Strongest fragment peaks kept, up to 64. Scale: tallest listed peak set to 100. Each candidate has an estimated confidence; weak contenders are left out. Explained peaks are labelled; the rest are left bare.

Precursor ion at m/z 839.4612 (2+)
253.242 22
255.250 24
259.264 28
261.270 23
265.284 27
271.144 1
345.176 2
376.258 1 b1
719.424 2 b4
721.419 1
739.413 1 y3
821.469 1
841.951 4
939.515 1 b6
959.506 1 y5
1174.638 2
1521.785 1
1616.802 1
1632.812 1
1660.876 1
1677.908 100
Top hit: (+304.21)-ATIEGYC(+57.02)QK(+304.21)
Reliability: 0.90
Theoretical neutral mass: 1676.9053 Da | Error: +1.5 ppm | Intensity explained: 3% | Bonds covered: 3 of 8 | Protein: Phosphoacetylglucosamine mutase (Pgm3, G3GTC9) | Neutral mass: 1676.908 Da | Order not fixed by the main ion series: T2-E4, G5-Y6, C7-K9

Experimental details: The biological material was derived from Cricetulus griseus. Conditions of this sample: run type: fraction series; strain: CHO-K1 GS; material: cells; extract: tryptic peptides, high pH reversed-phase fraction; fraction: fraction 2. Protease used: trypsin. Instrument | timsTOF Pro.